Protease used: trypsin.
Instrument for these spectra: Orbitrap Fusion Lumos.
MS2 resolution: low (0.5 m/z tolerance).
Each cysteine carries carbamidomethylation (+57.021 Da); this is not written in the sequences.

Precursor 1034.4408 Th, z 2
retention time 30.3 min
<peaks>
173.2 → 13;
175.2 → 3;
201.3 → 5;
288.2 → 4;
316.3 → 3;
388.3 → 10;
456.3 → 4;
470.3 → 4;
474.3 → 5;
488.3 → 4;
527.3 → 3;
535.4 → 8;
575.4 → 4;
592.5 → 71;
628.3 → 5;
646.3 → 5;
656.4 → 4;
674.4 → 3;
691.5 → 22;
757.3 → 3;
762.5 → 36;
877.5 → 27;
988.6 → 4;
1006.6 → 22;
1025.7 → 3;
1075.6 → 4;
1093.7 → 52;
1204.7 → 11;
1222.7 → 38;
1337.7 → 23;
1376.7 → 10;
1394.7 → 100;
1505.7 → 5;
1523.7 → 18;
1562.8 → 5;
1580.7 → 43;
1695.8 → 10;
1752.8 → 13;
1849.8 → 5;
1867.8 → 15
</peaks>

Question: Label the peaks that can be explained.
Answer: 175.2 y1 | 388.3 y3 | 535.4 y4 | 592.5 y5 | 691.5 y6 | 762.5 y7 | 877.5 y8 | 1006.6 y9 | 1093.7 y10 | 1222.7 y11 | 1337.7 y12 | 1394.7 y13 | 1523.7 y14 | 1580.7 y15 | 1695.8 y16 | 1752.8 y17 | 1867.8 y18 | 201.3 b2 | 316.3 b3 | 488.3 b5 | 674.4 b7 | 575.4 y5-17 | 988.6 y9-18 | 1075.6 y10-18 | 1204.7 y11-18 | 1376.7 y13-18 | 1562.8 y15-18 | 1849.8 y18-18 | 470.3 b5-18 | 527.3 b6-18 | 656.4 b7-18 | 173.2 a2 | 288.2 a3 | 646.3 a7 | 1025.7 p-18(2+)

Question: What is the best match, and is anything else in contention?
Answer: SIDGDGEGDESEDAVGFNVR - 99%

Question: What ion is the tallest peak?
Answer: The identity of the m/z 1394.7 peak is y13: the last 13 residues (GDESEDAVGFNVR), charge 1+.

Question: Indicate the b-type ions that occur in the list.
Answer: b2, b3, b5 and b7.

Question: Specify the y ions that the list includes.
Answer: y1, y3, y4, y5, y6, y7, y8, y9, y10, y11, y12, y13, y14, y15, y16, y17 and y18.

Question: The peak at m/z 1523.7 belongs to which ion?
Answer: That's y14 at m/z 1523.7, in other words the last 14 residues (EGDESEDAVGFNVR), charge 1+.